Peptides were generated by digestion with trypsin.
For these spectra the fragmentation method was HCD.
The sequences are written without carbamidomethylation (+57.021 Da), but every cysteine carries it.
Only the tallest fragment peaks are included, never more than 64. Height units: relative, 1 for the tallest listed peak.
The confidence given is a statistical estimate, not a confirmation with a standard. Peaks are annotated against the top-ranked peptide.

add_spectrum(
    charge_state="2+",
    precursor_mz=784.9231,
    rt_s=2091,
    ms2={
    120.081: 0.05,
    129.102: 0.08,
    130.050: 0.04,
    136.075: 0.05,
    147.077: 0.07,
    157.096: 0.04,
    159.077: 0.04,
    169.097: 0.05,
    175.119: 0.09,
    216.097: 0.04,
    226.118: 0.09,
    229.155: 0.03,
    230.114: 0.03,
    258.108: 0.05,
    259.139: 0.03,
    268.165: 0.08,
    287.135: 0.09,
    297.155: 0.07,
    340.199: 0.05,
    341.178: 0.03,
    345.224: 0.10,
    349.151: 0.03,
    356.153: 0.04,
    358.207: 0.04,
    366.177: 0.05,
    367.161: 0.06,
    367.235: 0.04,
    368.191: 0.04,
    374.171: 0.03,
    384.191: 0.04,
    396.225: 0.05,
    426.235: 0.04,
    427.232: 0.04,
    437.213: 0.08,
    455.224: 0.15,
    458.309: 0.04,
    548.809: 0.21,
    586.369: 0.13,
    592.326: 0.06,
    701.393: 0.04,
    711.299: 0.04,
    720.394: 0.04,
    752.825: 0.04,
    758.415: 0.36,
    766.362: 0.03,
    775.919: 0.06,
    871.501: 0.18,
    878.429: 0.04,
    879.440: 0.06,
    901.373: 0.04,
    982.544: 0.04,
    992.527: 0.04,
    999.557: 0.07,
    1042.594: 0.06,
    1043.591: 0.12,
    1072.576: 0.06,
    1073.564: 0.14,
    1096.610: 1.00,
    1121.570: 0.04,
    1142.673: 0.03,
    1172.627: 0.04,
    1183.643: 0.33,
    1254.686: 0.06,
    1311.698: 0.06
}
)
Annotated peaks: 175.119: y1, 345.224: y3, 458.309: y4, 586.369: y5, 701.393: y6, 758.415: y7, 871.501: y8, 999.557: y9, 1096.610: y10, 548.809: y10^2, 1183.643: y11, 592.326: y11^2, 1254.686: y12, 1311.698: y13, 157.096: b2, 297.155: b4-H2O, 368.191: b5-H2O, 455.224: b6-H2O, 129.102: a2, 775.919: p-H2O^2, 159.077: int. GT, 216.097: int. GTG, 226.118: int. PQ, 230.114: int. TGA, 287.135: int. GTGA, 384.191: int. ASPQ, 396.225: int. PQIG, 426.235: int. SPQI
Proposed peptide: VGTGASPQIGDQIGLR
Conf.: 99%
Modified residues: none
Error: -0.1 ppm
Backbone bonds with an ion: 13 of 15
Observed mass: 1567.832 Da
Order not fixed by the main ion series: V1-G2, G14-L15